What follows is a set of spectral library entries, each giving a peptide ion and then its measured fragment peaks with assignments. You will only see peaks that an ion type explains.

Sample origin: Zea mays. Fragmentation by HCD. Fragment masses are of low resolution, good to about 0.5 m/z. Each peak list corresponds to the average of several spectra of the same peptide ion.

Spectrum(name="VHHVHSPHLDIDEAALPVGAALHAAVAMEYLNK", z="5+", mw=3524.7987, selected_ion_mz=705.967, ions=[
    (136.0,29.2,"imm(Y)"),
    (209.2,19.4,"a2"),
    (237.1,33.8,"b2 or b4^2"),
    (244.1,15.6,"y2-NH3"),
    (261.2,33.5,"y2"),
    (374.3,27.8,"y3 or b3"),
    (580.5,36.5,"b10^2"),
    (610.4,21.0,"b5"),
    (694.6,51.9,"b12^2"),
    (759.1,78.6,"b13^2"),
    (780.1,45.3,"y15^2"),
    (794.7,100.0,"b14^2"),
    (797.6,70.7,"y6"),
    (798.6,21.5,"y6 iso1"),
    (868.6,20.6,"y7"),
    (878.2,62.4,"y17^2"),
    (886.7,16.6,"b16^2"),
    (967.6,15.3,"y8"),
    (1038.7,16.9,"y9"),
    (1109.7,22.4,"y10"),
    (1246.7,15.2,"y11")
])
Conf.: almost certain, 99%